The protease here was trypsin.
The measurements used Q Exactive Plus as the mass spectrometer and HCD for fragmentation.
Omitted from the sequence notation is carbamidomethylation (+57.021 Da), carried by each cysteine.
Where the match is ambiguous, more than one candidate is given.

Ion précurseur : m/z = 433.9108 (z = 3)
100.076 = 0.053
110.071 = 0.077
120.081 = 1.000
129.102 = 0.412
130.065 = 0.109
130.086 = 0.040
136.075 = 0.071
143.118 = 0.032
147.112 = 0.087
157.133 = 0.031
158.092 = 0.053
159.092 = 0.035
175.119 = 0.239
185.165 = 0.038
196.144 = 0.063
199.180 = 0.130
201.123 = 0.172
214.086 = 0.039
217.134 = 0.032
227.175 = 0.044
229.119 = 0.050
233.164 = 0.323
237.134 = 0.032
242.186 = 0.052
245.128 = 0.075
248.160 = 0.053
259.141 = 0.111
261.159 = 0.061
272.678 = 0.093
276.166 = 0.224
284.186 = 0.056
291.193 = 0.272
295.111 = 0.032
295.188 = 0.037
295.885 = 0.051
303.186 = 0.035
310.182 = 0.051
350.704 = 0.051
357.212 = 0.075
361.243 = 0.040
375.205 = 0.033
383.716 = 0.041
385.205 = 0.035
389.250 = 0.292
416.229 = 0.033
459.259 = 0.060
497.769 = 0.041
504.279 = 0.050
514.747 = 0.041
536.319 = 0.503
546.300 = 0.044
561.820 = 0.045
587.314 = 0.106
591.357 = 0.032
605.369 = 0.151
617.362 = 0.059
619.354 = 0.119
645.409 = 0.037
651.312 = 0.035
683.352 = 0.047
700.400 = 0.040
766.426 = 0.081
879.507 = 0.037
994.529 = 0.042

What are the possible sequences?
LKDIFM(ox)FITR
Posterior probability: 98%

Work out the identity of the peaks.
120.081 is F immonium; 536.319 is y4; 233.164 is internal-IF-CO; 389.250 is y3; 175.119 is y1; 276.166 is y2; 201.123 is internal-DI-CO; 619.354 is y5-CH4SO; 259.141 is y2-NH3; 766.426 is y6-CH4SO; 357.212 is b3; 261.159 is internal-IF; 617.362 is b5; 158.092 is y1-NH3; 242.186 is b2; 229.119 is internal-DI; 504.279 is internal-KDIF; 683.352 is y5; 994.529 is y8-CH4SO; 700.400 is b6-CH4SO; 879.507 is y7-CH4SO; 295.111 is internal-FM(ox)

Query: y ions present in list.
y1, y2, y3, y4 and y5.